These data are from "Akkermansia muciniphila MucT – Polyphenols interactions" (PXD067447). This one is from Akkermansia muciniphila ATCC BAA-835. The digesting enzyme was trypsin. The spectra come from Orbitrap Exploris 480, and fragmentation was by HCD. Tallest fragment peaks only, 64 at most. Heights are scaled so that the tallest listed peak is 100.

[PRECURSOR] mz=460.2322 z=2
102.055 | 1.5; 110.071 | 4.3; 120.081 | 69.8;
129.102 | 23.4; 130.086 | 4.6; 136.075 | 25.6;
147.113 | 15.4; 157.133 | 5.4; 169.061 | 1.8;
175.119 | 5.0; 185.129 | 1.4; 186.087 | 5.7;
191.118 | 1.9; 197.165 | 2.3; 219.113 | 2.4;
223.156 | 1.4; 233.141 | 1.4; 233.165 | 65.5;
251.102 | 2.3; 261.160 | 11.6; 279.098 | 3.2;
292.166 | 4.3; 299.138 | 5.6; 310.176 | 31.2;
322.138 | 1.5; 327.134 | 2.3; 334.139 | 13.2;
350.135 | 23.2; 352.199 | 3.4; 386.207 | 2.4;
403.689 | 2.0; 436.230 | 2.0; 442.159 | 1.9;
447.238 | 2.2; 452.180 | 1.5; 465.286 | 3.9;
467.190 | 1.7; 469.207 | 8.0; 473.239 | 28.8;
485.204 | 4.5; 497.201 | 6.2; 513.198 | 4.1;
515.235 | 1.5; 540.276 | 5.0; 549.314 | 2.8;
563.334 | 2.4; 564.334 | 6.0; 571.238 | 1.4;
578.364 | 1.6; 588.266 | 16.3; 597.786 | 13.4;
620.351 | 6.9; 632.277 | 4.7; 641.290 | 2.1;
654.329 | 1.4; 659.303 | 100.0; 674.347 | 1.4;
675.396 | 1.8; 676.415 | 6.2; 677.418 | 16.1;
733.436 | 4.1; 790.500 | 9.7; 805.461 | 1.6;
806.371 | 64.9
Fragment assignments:
147.11,y1 +K
310.18,y2 +Y
473.24,y3 +Y
588.27,y4 +D
659.30,y5 +A
806.37,y6 +F
403.69,y6(2+)
261.16,b2 +LF
129.10,y1-H2O
130.09,y1-NH3
292.17,y2-H2O
571.24,y4-NH3
641.29,y5-H2O
233.17,a2
191.12,int FA-CO
219.11,int FA
251.10,int DY-CO
279.10,int DY
299.14,int YY-CO
327.13,int YY
334.14,int FAD
350.14,int ADY
442.16,int DYY
497.20,int FADY
513.20,int ADYY
120.08,immonium F
136.08,immonium Y
Interpretation: LFADYYK, probability 99%
Mods: none | Formula: C46H62N8O12 | Monoisotopic mass: 918.4487 Da | Mass error: +1.2 ppm | Bond coverage: 6 of 6 | Protein: Outer membrane chaperone Skp (OmpH) (Amuc_0405, B2UND1) | Protein positions: 34-40 | Protein's organism: Akkermansia muciniphila | Precursor neutral mass: 918.450 Da | Residues whose order the peaks leave open: none
Probably mixed in: GQIAIFNR, charge 2, m/z 459.76; its peaks: y1 175.12, b2 186.09, y3 436.23, y4 549.31, y5 620.35, y6 733.44